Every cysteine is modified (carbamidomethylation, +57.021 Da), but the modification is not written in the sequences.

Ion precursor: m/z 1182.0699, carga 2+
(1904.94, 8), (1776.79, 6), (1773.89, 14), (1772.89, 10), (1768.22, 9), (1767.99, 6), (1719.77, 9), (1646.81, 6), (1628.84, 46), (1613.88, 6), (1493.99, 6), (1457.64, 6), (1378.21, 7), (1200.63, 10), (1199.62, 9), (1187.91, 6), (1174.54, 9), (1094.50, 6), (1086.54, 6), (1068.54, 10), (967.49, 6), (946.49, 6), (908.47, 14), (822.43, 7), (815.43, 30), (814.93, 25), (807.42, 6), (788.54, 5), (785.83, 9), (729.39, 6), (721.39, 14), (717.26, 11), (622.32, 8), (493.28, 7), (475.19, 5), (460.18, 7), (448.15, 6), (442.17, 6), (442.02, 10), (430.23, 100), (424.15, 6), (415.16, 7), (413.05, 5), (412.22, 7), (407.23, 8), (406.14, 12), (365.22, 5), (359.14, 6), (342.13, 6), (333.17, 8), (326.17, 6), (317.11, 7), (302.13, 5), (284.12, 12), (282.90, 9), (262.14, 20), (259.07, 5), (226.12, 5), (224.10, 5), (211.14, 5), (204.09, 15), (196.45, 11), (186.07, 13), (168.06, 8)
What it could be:
  GDWTMGSPGPLQEVTYTIPADK (prob. 90%)
Modified residues: none | Calculated mass: 2362.1151 Da | Intensity explained: 53% | Backbone bonds with an ion: 10 of 21 | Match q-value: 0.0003 | Source protein: Far upstream element-binding protein 3-like (LOC115581238, A0A671TP45) | Order not fixed by the main ion series: G1-W3, G6-S7, P8-V14, T17-I18, D21-K22
Assignments:
(1904.94, 8) (none), (1776.79, 6) (none), (1773.89, 14) (y17 M+1), (1772.89, 10) (y17), (1768.22, 9) (none), (1767.99, 6) (none), (1719.77, 9) (b16), (1646.81, 6) (none), (1628.84, 46) (y15), (1613.88, 6) (none), (1493.99, 6) (none), (1457.64, 6) (none), (1378.21, 7) (none), (1200.63, 10) (none), (1199.62, 9) (none), (1187.91, 6) (none), (1174.54, 9) (none), (1094.50, 6) (none), (1086.54, 6) (none), (1068.54, 10) (none), (967.49, 6) (none), (946.49, 6) (none), (908.47, 14) (y8), (822.43, 7) (none), (815.43, 30) (y15(2+) M+1), (814.93, 25) (y15(2+)), (807.42, 6) (y7), (788.54, 5) (none), (785.83, 9) (none), (729.39, 6) (none), (721.39, 14) (none), (717.26, 11) (b7-H2O), (622.32, 8) (int(PGPLQE)), (493.28, 7) (int(PGPLQ)), (475.19, 5) (none), (460.18, 7) (b4), (448.15, 6) (none), (442.17, 6) (b4-H2O), (442.02, 10) (none), (430.23, 100) (y4), (424.15, 6) (none), (415.16, 7) (none), (413.05, 5) (none), (412.22, 7) (y4-H2O), (407.23, 8) (none), (406.14, 12) (none), (365.22, 5) (int(PGPL)), (359.14, 6) (b3), (342.13, 6) (none), (333.17, 8) (y3), (326.17, 6) (none), (317.11, 7) (none), (302.13, 5) (none), (284.12, 12) (int(PAD)), (282.90, 9) (none), (262.14, 20) (y2), (259.07, 5) (none), (226.12, 5) (none), (224.10, 5) (none), (211.14, 5) (int(PL)), (204.09, 15) (none), (196.45, 11) (none), (186.07, 13) (none), (168.06, 8) (none)

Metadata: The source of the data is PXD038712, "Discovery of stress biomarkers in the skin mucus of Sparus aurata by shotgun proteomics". The sample is from Sparus aurata. The sample: material: skin mucus; treatment: hypoxia. Enzyme used for proteolysis: trypsin. Instrument | Q Exactive.